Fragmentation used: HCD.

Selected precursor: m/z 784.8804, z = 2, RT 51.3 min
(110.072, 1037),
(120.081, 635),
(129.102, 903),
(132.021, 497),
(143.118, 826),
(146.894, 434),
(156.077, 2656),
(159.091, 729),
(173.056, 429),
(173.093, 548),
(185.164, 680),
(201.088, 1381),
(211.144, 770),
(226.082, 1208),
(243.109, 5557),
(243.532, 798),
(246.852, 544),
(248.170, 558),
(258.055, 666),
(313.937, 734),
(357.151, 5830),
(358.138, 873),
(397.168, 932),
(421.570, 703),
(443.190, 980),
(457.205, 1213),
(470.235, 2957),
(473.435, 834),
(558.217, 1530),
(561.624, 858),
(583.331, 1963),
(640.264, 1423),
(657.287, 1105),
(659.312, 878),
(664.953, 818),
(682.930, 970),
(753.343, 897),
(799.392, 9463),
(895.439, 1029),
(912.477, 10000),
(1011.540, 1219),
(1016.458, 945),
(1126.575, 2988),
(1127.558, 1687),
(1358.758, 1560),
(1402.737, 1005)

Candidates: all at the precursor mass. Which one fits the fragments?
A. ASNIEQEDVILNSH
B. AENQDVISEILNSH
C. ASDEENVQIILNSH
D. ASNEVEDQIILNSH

AENQDVISEILNSH, option B.

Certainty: almost certain
Assignments: H immonium = 110.072, y1 = 156.077, a2 = 173.093, b2 = 201.088, y2 = 243.109, y3 = 357.151, int NQD = 358.138, b4 = 443.190, int NQDV = 457.205, y4 = 470.235, b5 = 558.217, b6-NH3 = 640.264, b6 = 657.287, b7-NH3 = 753.343, y7 = 799.392, y8 = 912.477, y9 = 1011.540, y10 = 1126.575